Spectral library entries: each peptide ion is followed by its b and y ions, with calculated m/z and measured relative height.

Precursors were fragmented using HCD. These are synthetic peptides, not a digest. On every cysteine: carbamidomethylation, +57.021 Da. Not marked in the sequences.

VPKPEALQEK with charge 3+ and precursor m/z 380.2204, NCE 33
  147.113(11) (y1+)
  197.128(1) (b2+)
  276.155(6) (y2+)
  404.214(13) (y3+)
  407.719(23) (y7++)
  471.766(11) (y8++)
  517.298(12) (y4+)
  520.293(3) (y9++)
  588.335(22) (y5+)
  622.356(2) (b6+)
  717.378(10) (y6+)
  814.430(100) (y7+)
  942.525(2) (y8+)

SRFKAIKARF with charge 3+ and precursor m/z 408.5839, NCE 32
  166.086(16) (y1+)
  244.140(14) (b2+)
  260.156(4) (b4++)
  261.163(5) (y4++)
  295.674(23) (b5++)
  317.705(7) (y5++)
  322.187(4) (y2+)
  391.209(7) (b3+)
  393.224(52) (y3+)
  416.264(4) (b7++)
  519.304(30) (b4+)
  521.319(100) (y4+)
  590.341(34) (b5+)
  634.404(27) (y5+)
  703.425(11) (b6+)
  705.441(16) (y6+)

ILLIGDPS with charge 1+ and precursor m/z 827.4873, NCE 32
  203.103(40) (y2+)
  227.175(100) (b2+)
  318.130(6) (y3+)
  340.259(67) (b3+)
  375.151(3) (y4+)
  453.344(5) (b4+)
  488.235(6) (y5+)
  601.319(4) (y6+)
  625.392(5) (b6+)

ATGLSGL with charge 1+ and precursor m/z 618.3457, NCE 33
  132.102(26) (y1+)
  173.092(44) (b2+)
  189.123(29) (y2+)
  230.114(71) (b3+)
  276.155(100) (y3+)
  343.198(50) (b4+)
  389.239(15) (y4+)
  430.230(41) (b5+)
  446.261(12) (y5+)
  487.251(18) (b6+)
  547.309(9) (y6+)

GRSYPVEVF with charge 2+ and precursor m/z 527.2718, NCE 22
  166.086(41) (y1+)
  265.155(29) (y2+)
  281.143(2) (b5++)
  330.677(4) (b6++)
  394.197(2) (y3+)
  395.198(38) (b7++)
  444.732(44) (b8++)
  464.225(3) (b4+)
  590.318(2) (y5+)
  660.346(15) (b6+)
  789.389(100) (b7+)
  888.457(53) (b8+)

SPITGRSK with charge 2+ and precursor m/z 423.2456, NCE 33
  147.113(3) (y1+)
  185.092(22) (b2+)
  234.145(1) (y2+)
  298.176(3) (b3+)
  306.677(1) (b6++)
  331.203(3) (y6++)
  350.193(1) (b7++)
  379.730(26) (y7++)
  399.224(2) (b4+)
  447.267(19) (y4+)
  548.315(100) (y5+)
  661.399(57) (y6+)
  758.452(4) (y7+)

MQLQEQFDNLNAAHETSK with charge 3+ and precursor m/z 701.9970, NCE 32
  147.113(10) (y1+)
  168.100(4) (y3++)
  234.145(8) (y2+)
  260.106(100) (b2+)
  301.151(2) (y5++)
  335.193(14) (y3+)
  372.188(3) (y7++)
  373.190(19) (b3+)
  429.209(5) (y8++)
  464.235(15) (y4+)
  485.751(3) (y9++)
  501.249(7) (b4+)
  542.773(5) (y10++)
  600.286(11) (y11++)
  601.294(36) (y5+)
  630.292(6) (b5+)
  672.331(24) (y6+)
  673.820(10) (y12++)
  737.850(6) (y13++)
  743.368(26) (y7+)
  758.350(6) (b6+)
  802.371(12) (y14++)
  857.411(55) (y8+)
  866.400(7) (y15++)
  905.419(8) (b7+)
  922.942(19) (y16++)
  970.495(14) (y9+)
  1020.445(2) (b8+)
  1084.538(17) (y10+)
  1199.565(19) (y11+)
  1346.634(20) (y12+)
  1474.692(5) (y13+)
  1603.735(6) (y14+)

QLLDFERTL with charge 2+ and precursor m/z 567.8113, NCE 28
  132.102(5) (y1+)
  233.150(5) (y2+)
  242.150(28) (b2+)
  333.184(3) (y5++)
  355.234(11) (b3+)
  389.251(19) (y3+)
  390.698(1) (y6++)
  447.240(7) (y7++)
  470.261(2) (b4+)
  502.264(14) (b8++)
  518.293(37) (y4+)
  665.362(71) (y5+)
  780.389(100) (y6+)
  893.473(91) (y7+)
  1003.521(1) (b8+)
  1006.557(8) (y8+)

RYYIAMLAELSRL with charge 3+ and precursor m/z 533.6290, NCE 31
  132.102(3) (y1+)
  288.203(9) (y2+)
  334.182(3) (b5++)
  375.235(27) (y3+)
  399.702(6) (b6++)
  456.244(8) (b7++)
  483.235(6) (b3+)
  488.319(40) (y4+)
  596.319(13) (b4+)
  617.362(59) (y5+)
  667.356(68) (b5+)
  688.399(79) (y6+)
  734.392(6) (b12++)
  798.397(100) (b6+)
  801.483(25) (y7+)
  911.481(23) (b7+)
  932.523(7) (y8+)
  982.518(7) (b8+)
  1003.560(2) (y9+)
  1111.560(5) (b9+)